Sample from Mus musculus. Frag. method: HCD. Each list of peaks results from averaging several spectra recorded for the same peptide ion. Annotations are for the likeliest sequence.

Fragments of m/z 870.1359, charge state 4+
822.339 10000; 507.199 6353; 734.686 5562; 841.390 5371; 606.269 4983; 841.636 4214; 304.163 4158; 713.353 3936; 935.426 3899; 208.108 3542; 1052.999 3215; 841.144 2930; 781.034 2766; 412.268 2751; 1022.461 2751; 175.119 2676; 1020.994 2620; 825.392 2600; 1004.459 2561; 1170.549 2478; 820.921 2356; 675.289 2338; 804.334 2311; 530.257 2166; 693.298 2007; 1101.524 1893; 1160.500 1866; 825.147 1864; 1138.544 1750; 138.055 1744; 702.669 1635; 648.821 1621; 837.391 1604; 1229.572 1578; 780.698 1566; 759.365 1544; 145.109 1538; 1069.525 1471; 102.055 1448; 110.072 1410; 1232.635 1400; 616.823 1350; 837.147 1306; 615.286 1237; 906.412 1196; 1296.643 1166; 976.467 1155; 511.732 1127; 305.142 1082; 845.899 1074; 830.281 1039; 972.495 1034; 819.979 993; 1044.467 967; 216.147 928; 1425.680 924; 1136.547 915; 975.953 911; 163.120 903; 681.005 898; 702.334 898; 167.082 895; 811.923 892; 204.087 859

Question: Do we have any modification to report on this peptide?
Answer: Yes, report an iTRAQ 4-plex tag on the N-terminus, carbamidomethylation on C1, phosphorylation on S10, oxidation on M21 and an iTRAQ 4-plex tag on K23.

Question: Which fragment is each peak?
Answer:
102.055 immonium E
110.072 immonium H
145.109 tag ion
175.119 y1
304.163 y2
305.142 b1
507.199 b3
530.257 y4
606.269 b4
616.823 y9-CH4SO^2+
648.821 y9^2+
675.289 b5-H2O
693.298 b5
702.334 y16^3+
702.669 y16^3+ 13C
713.353 y10^2+
734.686 y17^3+
804.334 b6-H2O
822.339 b6
837.391 y12-NH3^2+
845.899 y12^2+
935.426 b7
975.953 y14^2+
976.467 y14^2+ 13C
1004.459 y15^2+
1020.994 y16-CH4SO^2+
1022.461 b8
1052.999 y16^2+
1069.525 y17-CH4SO^2+
1101.524 y17^2+
1232.635 y9-CH4SO
1296.643 y9
1425.680 y10

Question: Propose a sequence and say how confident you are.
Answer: {"(+144.10)-C(+57.02)SDVSELSSS(+79.97)PPGPYHQEPYM(+15.99)SK(+144.10)PEER": "85%", "(+144.10)-C(+57.02)SDVSELSS(+79.97)SPPGPYHQEPYM(+15.99)SK(+144.10)PEER": "10%"}

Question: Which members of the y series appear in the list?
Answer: y1, y2, y4, y9, y10, y12, y14, y15, y16 and y17.

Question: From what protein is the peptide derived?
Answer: 5'-AMP-activated protein kinase subunit beta-1 (Prkab1, Q9R078), residues 173 to 199.

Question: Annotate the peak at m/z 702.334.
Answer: What appears at m/z 702.334 is y16^3+, namely the last 16 residues (PGPYHQEPYMSKPEER), charge 3+.